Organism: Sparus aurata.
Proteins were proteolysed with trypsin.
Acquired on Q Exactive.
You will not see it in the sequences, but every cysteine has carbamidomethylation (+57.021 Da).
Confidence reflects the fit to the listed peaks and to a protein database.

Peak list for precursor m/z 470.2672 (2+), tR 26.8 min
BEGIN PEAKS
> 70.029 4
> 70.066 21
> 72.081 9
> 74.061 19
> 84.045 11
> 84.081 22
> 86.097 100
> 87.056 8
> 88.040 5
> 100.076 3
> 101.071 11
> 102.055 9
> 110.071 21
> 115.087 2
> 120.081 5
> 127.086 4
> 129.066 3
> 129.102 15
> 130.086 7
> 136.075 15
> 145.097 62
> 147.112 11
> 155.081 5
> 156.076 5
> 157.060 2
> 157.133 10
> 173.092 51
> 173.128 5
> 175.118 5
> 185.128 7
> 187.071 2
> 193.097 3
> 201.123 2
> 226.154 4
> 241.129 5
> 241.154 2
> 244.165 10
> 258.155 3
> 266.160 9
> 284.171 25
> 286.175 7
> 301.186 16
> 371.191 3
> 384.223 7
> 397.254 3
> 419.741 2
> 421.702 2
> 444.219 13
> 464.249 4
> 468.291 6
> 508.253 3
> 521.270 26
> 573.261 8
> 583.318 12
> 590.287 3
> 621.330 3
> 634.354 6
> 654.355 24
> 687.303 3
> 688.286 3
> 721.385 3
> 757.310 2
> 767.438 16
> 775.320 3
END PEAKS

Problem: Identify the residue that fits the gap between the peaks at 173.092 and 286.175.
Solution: The peaks are 113.083 apart, matching leucine or isoleucine (L/I) with residue mass 113.084.

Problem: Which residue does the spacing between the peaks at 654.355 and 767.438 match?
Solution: The observed gap, 113.083, agrees with the residue mass of leucine or isoleucine (L/I), 113.084.

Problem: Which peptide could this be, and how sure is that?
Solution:
#1 TALADAIHK [99%]

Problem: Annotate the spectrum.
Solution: a(1) (74.061), immonium K-NH3 (84.081), immonium L/I (86.097), immonium D (88.040), immonium H (110.071), y(1)-H2O (129.102), y(1)-NH3 (130.086), a(2) (145.097), y(1) (147.112), b(2)-H2O (155.081), internal AL-CO (157.133), b(2) (173.092), internal AL (185.128), internal AD (187.071), y(2)-H2O (266.160), y(2) (284.171), b(3) (286.175), internal ALAD (371.191), y(7)^2+ (384.223), y(3) (397.254), y(8)^2+ (419.741), y(4) (468.291), y(5) (583.318), y(6) (654.355), y(7) (767.438)